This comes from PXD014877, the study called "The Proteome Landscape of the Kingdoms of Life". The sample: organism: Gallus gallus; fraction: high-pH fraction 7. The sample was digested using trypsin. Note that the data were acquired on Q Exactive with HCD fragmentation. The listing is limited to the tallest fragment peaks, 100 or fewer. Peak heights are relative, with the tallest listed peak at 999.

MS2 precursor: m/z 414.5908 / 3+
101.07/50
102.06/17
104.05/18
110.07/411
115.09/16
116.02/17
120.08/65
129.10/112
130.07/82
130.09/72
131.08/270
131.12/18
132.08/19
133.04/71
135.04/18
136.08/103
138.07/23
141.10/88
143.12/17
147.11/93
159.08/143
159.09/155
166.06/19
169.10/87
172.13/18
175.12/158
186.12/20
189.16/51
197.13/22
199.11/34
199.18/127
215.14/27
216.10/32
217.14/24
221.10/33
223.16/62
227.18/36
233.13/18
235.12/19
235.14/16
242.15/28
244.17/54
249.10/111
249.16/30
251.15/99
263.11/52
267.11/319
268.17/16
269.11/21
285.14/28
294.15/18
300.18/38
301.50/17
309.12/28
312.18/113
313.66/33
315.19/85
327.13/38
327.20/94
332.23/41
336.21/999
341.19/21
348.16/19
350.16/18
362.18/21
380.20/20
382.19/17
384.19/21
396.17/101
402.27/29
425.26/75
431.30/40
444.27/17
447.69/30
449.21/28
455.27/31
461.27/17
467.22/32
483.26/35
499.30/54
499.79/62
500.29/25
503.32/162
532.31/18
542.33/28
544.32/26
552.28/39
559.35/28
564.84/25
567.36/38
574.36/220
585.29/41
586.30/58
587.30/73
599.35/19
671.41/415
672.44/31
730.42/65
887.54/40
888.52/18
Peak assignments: 147.11 y1, 332.23 y2, 431.30 y3, 559.35 y4, 672.44 y5, 887.54 y7, 444.27 y7++, 564.84 y9++, 227.18 b2, 129.10 y1-H2O, 130.09 y1-NH3, 542.33 y4-NH3, 499.30 y8-H2O++, 499.79 y8-NH3++, 199.18 a2, 101.07 immonium Q
Likeliest peptide: LLQSQLQVK(cam)K
ID confidence: low